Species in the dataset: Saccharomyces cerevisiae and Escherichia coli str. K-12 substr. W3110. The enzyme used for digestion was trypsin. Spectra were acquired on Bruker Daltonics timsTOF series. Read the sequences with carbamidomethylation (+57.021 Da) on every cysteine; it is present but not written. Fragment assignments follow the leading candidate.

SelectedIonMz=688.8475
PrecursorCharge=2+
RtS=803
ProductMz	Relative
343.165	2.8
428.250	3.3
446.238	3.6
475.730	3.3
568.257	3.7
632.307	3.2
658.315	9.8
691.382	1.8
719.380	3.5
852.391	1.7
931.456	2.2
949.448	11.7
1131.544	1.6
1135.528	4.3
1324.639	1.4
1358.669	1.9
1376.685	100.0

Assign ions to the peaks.
428.250 [b4] | 446.238 [y4] | 568.257 [y11(2+)] | 632.307 [y12(2+)] | 658.315 [y6] | 719.380 [b7] | 852.391 [y8] | 931.456 [b9] | 949.448 [y9] | 1131.544 [b11] | 1135.528 [y11] | 1376.685 [prec]

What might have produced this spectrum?
LKGEPGHPDAEAR
Chance of being right: 0.99

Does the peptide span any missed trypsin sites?
Yes: after K2 (1 in all).